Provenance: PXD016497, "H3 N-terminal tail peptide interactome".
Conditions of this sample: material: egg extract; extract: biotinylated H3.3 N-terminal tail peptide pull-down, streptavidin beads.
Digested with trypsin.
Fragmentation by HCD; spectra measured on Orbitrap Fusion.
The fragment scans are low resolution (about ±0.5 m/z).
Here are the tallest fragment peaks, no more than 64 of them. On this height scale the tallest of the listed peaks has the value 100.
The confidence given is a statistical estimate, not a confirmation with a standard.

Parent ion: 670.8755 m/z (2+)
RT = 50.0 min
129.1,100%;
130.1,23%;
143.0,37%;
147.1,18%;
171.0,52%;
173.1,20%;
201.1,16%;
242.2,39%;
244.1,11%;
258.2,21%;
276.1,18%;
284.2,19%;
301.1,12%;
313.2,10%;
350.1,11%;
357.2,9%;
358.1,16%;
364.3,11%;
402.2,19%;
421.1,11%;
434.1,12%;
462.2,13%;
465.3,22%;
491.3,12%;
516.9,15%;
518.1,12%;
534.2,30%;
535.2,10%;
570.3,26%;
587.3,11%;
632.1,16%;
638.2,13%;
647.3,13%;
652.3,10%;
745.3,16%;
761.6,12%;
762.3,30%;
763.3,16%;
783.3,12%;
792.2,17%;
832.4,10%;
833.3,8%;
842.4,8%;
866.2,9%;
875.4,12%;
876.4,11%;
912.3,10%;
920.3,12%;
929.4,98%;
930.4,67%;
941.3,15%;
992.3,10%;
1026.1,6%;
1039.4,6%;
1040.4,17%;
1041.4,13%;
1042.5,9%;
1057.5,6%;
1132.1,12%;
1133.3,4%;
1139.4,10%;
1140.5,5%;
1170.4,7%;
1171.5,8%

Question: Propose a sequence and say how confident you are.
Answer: AVLQPSINEEIK, fairly confident; AVLQPSINEIEK, doubtful

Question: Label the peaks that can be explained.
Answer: 147.1 is y1, 632.1 is y5, 745.3 is y6, 832.4 is y7, 929.4 is y8, 465.3 is y8++, 1057.5 is y9, 1170.4 is y10, 171.0 is b2, 284.2 is b3, 129.1 is y1-H2O, 242.2 is y2-H2O, 912.3 is y8-NH3, 1039.4 is y9-H2O, 1040.4 is y9-NH3, 491.3 is b5-H2O, 143.0 is a2, 930.4 is y8 iso1, 1041.4 is y9-NH3 iso1

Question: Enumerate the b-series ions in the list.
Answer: b2 and b3.

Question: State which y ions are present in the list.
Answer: y1, y5, y6, y7, y8, y9 and y10.

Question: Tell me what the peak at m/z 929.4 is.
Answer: That peak, m/z 929.4, is y8: the last 8 residues (PSINEEIK), charge 1+.

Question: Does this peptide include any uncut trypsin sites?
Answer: It has none.